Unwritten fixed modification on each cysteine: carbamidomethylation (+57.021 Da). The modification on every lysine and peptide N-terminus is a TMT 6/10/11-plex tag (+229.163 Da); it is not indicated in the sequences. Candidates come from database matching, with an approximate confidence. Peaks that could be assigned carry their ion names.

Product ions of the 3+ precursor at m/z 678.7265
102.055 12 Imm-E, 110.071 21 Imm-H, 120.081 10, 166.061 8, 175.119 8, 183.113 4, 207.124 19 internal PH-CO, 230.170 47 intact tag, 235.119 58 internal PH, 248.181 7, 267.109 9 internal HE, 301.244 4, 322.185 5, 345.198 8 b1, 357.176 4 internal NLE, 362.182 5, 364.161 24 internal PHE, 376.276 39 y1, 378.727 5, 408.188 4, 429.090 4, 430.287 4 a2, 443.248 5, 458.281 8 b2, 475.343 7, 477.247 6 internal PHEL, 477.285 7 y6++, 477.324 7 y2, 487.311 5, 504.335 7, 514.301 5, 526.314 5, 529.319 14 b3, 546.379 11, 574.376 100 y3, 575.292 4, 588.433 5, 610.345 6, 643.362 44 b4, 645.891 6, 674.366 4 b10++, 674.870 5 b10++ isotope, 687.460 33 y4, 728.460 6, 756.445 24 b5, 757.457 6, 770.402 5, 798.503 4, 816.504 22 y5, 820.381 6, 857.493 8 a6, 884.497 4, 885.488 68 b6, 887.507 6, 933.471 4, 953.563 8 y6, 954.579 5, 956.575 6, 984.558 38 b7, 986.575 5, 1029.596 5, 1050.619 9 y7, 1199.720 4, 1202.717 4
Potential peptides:
1. DLANLEVPHELPTK (0.99)
Molecular formula: C86[13C]8H154N20[15N]2O27 | Monoisotopic mass: 2033.1563 Da | Mass error: +0.7 ppm | Protein's organism: Rattus norvegicus | Precursor neutral mass: 2033.158 Da | Order not shown by the fragments: none

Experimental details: The sample was prepared from Rattus norvegicus. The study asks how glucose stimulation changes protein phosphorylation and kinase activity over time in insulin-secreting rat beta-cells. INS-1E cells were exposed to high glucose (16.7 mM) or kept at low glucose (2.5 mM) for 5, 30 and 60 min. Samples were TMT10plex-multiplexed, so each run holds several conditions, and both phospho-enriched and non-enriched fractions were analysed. Sample conditions: strain: INS-1E; material: cell lysate; medium: Krebs-Ringer bicarbonate HEPES buffer; multiplexed conditions: high glucose 16.7 mM and low glucose 2.5 mM at 5, 30 and 60 min. Peptides were produced with trypsin as the protease. Acquisition instrument: LTQ Orbitrap Elite.